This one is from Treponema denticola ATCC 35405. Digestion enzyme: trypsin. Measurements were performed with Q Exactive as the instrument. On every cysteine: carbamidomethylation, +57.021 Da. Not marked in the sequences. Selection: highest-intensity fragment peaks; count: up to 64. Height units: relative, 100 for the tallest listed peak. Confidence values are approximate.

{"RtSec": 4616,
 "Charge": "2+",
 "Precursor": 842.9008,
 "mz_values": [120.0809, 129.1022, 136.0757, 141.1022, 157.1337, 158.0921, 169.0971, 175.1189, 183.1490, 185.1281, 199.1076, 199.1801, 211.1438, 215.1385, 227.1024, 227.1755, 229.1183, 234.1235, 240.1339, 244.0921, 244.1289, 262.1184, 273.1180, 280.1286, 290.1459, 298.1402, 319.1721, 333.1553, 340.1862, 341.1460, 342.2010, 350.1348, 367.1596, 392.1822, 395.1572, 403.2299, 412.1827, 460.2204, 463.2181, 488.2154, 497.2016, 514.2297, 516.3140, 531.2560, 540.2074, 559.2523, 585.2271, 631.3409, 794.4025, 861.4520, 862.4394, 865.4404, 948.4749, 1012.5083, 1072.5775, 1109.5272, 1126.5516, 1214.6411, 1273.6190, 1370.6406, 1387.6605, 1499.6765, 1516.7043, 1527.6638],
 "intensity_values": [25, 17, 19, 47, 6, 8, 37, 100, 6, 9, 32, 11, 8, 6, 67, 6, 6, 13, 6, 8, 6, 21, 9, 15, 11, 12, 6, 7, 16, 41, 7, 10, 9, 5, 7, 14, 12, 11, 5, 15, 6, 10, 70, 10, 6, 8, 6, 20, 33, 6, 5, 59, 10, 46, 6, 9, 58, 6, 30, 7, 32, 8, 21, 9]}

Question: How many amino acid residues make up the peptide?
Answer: 14 residues in total.

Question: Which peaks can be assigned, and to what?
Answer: {"y1": 175.12, "y2": 290.15, "y3": 403.23, "y4": 516.31, "y5": 631.34, "y6": 794.40, "y7": 865.44, "y8": 1012.51, "y9": 1126.55, "y10": 1273.62, "y11": 1387.66, "y12": 1516.70, "b2": 169.10, "b3": 298.14, "b4": 412.18, "b5": 559.25, "y1-NH3": 158.09, "y2-NH3": 273.12, "y9-NH3": 1109.53, "y11-NH3": 1370.64, "y12-NH3": 1499.68, "b3-H2O": 280.13, "b4-NH3": 395.16, "a2": 141.10, "a5": 531.26, "internal-PE-CO": 199.11, "internal-II-CO": 199.18, "internal-PE": 227.10, "internal-II": 227.18, "internal-DI": 229.12, "internal-NF-CO": 234.12, "internal-EN": 244.09, "internal-NF": 262.12, "internal-NFA": 333.16, "internal-PEN": 341.15, "internal-DII": 342.20, "internal-AYD": 350.13, "internal-YDI": 392.18, "internal-AYDI": 463.22, "internal-PENF": 488.22, "internal-FAYD": 497.20, "immonium F": 120.08, "immonium Y": 136.08}

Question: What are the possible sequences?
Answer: APENFNFAYDIIDR, confident

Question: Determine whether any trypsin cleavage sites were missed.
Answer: No site was missed.

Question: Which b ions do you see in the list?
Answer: b2, b3, b4 and b5.

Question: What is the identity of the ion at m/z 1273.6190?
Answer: The identity of the m/z 1273.6190 peak is y10: the last 10 residues (FNFAYDIIDR), charge 1+.

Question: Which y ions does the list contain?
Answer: y1, y2, y3, y4, y5, y6, y7, y8, y9, y10, y11 and y12.